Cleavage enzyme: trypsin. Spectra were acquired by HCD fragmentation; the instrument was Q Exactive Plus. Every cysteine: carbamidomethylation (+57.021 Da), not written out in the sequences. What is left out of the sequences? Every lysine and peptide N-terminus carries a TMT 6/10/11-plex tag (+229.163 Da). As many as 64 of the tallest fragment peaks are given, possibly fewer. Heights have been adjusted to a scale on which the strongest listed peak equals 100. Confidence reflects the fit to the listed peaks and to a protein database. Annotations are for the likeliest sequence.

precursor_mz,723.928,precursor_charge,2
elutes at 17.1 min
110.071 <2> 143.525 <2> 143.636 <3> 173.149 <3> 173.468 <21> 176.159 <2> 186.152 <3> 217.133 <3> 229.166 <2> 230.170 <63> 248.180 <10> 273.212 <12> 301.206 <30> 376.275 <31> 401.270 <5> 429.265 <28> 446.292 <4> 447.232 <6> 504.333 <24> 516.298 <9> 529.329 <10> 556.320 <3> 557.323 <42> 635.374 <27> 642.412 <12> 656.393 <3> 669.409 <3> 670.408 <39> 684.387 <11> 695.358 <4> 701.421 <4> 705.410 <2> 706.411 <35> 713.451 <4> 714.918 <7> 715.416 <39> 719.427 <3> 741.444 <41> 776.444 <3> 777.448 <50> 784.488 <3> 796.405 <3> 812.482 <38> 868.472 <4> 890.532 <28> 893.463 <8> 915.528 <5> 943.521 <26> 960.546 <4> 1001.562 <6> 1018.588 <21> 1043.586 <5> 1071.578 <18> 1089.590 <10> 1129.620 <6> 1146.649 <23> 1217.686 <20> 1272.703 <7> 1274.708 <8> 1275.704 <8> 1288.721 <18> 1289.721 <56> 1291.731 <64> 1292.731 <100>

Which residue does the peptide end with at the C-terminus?
Lysine, i.e. K.

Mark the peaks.
  376.275 y1
  504.333 y2
  635.374 y3
  706.411 y4
  777.448 y5
  890.532 y6
  1018.588 y7
  1146.649 y8
  301.206 b1
  429.265 b2
  557.323 b3
  670.408 b4
  741.444 b5
  812.482 b6
  943.521 b7
  1071.578 b8
  1001.562 y7-NH3
  1129.620 y8-NH3
  273.212 a1
  401.270 a2
  529.329 a3
  642.412 a4
  713.451 a5
  784.488 a6
  915.528 a7
  1043.586 a8
  714.918 p-H2O²⁺
  715.416 p-NH3²⁺
  230.170 cleaved tag

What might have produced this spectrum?
AQQLAAMQK (99%)

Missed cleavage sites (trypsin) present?
No missed cleavages.

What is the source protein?
Signal recognition particle 54 kDa protein (CTHT_0050420, G0SD15, Chaetomium thermophilum), residues 450 to 458.